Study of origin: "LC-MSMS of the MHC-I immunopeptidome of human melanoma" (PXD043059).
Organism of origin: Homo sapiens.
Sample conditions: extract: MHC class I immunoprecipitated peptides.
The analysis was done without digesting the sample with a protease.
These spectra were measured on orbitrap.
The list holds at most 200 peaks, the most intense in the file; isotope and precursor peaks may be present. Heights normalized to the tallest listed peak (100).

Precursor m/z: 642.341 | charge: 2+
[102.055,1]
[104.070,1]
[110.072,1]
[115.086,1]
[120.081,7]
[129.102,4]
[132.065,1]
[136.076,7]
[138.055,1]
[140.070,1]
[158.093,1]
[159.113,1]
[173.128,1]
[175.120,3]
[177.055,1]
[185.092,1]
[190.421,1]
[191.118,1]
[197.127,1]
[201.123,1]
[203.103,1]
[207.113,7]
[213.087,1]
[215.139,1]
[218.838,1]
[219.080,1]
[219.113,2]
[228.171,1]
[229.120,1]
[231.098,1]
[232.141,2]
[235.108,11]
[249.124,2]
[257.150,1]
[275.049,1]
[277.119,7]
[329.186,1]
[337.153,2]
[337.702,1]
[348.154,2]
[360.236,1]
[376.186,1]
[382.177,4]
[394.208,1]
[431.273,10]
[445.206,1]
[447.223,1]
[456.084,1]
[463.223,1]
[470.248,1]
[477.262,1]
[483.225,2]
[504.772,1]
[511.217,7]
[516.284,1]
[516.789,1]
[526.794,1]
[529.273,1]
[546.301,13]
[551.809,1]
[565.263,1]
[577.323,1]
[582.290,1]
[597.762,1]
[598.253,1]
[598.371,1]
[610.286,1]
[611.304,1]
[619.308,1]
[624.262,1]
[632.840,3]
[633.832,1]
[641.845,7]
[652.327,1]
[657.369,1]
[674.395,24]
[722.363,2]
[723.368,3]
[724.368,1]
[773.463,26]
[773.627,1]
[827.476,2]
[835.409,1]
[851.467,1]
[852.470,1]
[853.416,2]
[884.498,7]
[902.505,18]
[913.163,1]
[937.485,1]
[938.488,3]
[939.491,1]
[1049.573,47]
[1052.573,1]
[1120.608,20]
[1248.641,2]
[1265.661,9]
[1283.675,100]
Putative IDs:
1. YAFEVKDAKGR | 0.99
Elemental formula: C58H90N16O17 | Calculated mass: 1282.6670 Da | Intensity explained: 85% | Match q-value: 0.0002 | From protein: Probable glutathione peroxidase 8 (GPX8, Q8TED1) | Species: Homo sapiens | Residues whose order the peaks leave open: none
Peak identities: 102.055 imm(E), 120.081 imm(F), 136.076 imm(Y), 158.093 y1-NH3+, 175.120 y1+, 191.118 internal AF-CO, 201.123 internal EV-CO, 207.113 a2+, 219.113 internal AF, 228.171 internal VK, 229.120 internal EV, 232.141 y2+, 235.108 b2+, 249.124 internal FE-CO, 277.119 internal FE, 329.186 y6-NH3++, 337.702 y6++, 348.154 internal AFE, 360.236 y3+, 376.186 internal FEV, 382.177 b3+, 431.273 y4+, 447.223 internal AFEV, 483.225 a4+, 511.217 b4+, 516.284 y9-H2O++, 529.273 y5-NH3+, 546.301 y5+, 551.809 y10-H2O++, 582.290 a5+, 610.286 b5+, 633.832 precursor-NH3++, 657.369 y6-NH3+, 674.395 y6+, 773.463 y7+, 835.409 b7-H2O+, 853.416 b7+, 884.498 y8-H2O+, 902.505 y8+, 1049.573 y9+, 1120.608 y10+, 1283.675 precursor+